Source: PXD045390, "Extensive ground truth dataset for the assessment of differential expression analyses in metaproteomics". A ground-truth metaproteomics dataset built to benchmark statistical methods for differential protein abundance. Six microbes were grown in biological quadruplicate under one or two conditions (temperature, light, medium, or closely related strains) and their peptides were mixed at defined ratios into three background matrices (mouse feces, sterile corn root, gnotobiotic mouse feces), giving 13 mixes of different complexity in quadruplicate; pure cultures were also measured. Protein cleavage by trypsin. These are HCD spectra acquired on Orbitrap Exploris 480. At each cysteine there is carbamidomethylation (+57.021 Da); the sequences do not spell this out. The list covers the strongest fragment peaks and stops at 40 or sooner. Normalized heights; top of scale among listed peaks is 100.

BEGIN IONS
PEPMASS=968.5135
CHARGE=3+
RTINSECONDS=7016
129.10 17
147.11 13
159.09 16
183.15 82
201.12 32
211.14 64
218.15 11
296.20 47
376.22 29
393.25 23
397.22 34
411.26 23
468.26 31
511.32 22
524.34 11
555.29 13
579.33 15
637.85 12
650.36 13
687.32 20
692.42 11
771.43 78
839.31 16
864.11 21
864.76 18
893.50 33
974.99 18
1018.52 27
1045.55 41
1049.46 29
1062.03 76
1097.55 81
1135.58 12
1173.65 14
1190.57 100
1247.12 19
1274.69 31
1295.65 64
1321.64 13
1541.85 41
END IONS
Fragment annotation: y1 +K at 147.11; y2 +A at 218.15; y4 +SA at 376.22; y10 at 1045.55; y11 +K at 1173.65; y12 +T at 1274.69; y12++ at 637.85; y15 +PAV at 1541.85; y15++ at 771.43; y18++ +YED at 974.99; y19++ +S at 1018.52; y20++ +S at 1062.03; y21++ +A at 1097.55; y22++ +W at 1190.57; y23++ +I at 1247.12; y24++ +P at 1295.65; b2 +LS at 201.12; b4 +LP at 411.26; b5 +I at 524.34; y1-H2O at 129.10; b3-H2O at 296.20; b4-H2O at 393.25; b6-H2O at 692.42; int LP-CO at 183.15; int LP at 211.14; int PIW at 397.22; int PIWA at 468.26; int PIWAS at 555.29; imm. W at 159.09
Proposed peptides: {"LSLPIWASSYEDPAVTKGQEELISAAK": 0.90}
Modifications: none
Calculated monoisotopic mass: 2902.4964 Da
Explained intensity: 83%
Cleavages seen: 15 of 26
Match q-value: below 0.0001
Stretches of unproven order: L1-S2, Y10-D12, P13-V15, G18-I23, S24-A25